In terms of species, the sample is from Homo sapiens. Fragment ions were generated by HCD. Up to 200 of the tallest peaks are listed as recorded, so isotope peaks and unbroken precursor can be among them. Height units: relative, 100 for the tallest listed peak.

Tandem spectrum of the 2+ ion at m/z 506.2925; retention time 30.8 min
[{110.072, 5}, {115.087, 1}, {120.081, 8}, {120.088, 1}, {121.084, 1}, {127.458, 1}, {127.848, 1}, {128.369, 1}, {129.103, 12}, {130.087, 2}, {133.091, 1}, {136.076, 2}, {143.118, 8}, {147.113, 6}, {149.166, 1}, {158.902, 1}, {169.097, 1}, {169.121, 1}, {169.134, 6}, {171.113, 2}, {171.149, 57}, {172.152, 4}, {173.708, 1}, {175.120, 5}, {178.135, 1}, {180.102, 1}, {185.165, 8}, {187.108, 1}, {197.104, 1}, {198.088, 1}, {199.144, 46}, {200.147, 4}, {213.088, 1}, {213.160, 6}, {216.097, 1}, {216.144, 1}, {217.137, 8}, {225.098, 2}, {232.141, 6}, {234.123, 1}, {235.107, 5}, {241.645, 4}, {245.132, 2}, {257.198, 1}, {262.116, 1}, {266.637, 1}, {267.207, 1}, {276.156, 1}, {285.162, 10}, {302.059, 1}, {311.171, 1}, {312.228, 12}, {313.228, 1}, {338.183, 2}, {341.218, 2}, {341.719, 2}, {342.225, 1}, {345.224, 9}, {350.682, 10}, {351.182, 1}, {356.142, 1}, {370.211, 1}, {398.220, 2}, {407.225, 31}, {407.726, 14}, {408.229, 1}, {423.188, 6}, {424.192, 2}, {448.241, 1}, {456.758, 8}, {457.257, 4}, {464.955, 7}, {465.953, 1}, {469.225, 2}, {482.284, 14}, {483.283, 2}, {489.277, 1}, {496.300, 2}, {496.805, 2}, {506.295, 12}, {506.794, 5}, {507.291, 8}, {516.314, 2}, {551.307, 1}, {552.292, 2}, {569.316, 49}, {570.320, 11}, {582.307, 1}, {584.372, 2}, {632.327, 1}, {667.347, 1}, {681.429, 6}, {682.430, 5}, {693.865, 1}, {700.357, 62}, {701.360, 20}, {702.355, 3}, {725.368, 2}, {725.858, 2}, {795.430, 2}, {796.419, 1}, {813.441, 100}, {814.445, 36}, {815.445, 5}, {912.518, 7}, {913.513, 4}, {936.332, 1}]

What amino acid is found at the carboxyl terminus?
Arginine [R].

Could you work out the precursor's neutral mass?
1010.570 Da, found by subtracting 1.00728 from the m/z and multiplying the difference by 2.

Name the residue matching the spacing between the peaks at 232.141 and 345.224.
Observed 113.083, residue mass 113.084, matched to leucine or isoleucine (L/I).

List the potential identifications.
1. VVLMSHLGR (99%)

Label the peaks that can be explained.
110.072 = imm. H; 143.118 = LG-CO internal; 171.113 = LG internal; 171.149 = a2; 172.152 = a2 iso1; 175.120 = y1; 185.165 = VL-CO internal; 197.104 = SH-CO internal; 199.144 = b2; 200.147 = b2 iso1; 213.160 = VL internal; 217.137 = LM-CO internal; 225.098 = SH internal; 232.141 = y2; 241.645 = y4 2+; 245.132 = LM internal; 276.156 = y5-H2O 2+; 285.162 = y5 2+; 312.228 = b3; 313.228 = b3 iso1; 338.183 = SHL internal; 345.224 = y3; 350.682 = y6 2+; 351.182 = y6 2+ iso1; 356.142 = MSH internal; 398.220 = y7-H2O 2+; 407.225 = y7 2+; 407.726 = y7 2+ iso1; 408.229 = y7 2+ iso2; 448.241 = y8-NH3 2+; 456.758 = y8 2+; 457.257 = y8 2+ iso1; 469.225 = LMSH internal; 482.284 = y4; 483.283 = y4 iso1; 506.295 = p 2+; 506.794 = p 2+ iso1; 551.307 = y5-H2O; 552.292 = y5-NH3; 569.316 = y5; 570.320 = y5 iso1; 700.357 = y6; 701.360 = y6 iso1; 795.430 = y7-H2O; 796.419 = y7-NH3; 813.441 = y7; 814.445 = y7 iso1; 815.445 = y7 iso2; 912.518 = y8; 913.513 = y8 iso1

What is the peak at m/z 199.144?
mz=199.144; ion=b2; description=the first 2 residues (VV), charge 1+

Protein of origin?
Phosphoglycerate kinase 1 (PGK1, P00558), residues 58 to 66 (other genes whose proteins hold it: 1).

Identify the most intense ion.
The ion y7 gives the peak at m/z 813.441; it corresponds to the last 7 residues (LMSHLGR), charge 1+.